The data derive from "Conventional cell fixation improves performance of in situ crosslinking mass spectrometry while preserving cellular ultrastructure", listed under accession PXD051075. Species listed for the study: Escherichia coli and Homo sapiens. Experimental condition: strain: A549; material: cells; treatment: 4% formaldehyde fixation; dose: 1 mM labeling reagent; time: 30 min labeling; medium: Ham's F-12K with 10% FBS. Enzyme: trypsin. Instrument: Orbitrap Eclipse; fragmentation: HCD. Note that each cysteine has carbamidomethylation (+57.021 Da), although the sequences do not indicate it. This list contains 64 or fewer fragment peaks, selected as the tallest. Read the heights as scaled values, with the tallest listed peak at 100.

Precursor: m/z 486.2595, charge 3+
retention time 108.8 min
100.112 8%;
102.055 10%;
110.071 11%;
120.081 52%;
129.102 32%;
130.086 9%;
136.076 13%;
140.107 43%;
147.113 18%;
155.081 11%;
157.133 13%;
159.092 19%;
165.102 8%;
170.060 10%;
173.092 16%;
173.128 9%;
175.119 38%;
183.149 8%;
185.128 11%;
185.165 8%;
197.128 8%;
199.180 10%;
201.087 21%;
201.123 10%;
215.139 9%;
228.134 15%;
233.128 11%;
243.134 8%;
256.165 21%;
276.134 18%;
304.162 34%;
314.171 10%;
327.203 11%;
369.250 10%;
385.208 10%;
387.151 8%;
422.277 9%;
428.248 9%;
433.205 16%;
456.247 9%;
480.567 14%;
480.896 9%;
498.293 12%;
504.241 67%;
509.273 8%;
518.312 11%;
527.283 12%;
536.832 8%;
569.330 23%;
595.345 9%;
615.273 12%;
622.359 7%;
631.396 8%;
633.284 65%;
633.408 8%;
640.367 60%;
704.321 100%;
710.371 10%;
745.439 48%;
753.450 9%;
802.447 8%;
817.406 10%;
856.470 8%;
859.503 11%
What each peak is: 175.12 y1 +R, 304.16 y2 +E, 433.21 y3 +E, 504.24 y4 +A, 633.28 y5 +E, 704.32 y6 +A, 817.41 y7 +I, 256.17 b2 +AK[Propionyl], 369.25 b3 +L, 185.13 b3++, 498.29 b4 +E, 569.33 b5 +A, 640.37 b6 +A, 753.45 b7 +I, 615.27 y5-H2O, 622.36 b6-H2O, 173.09 EA-CO internal, 201.09 EA internal, 215.14 LE-CO internal, 243.13 LE internal, 314.17 LEA internal, 327.20 AAIA internal, 385.21 LEAA internal, 102.06 imm. E
Putative peptide: AK[Propionyl]LEAAIAEAEER
Match confidence: 0.85
Lower-ranked matches: none close
Calculated monoisotopic mass: 1455.7569 Da | Intensity explained: 52% | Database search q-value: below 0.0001 | Species: Homo sapiens | Neutral mass: 1455.757 Da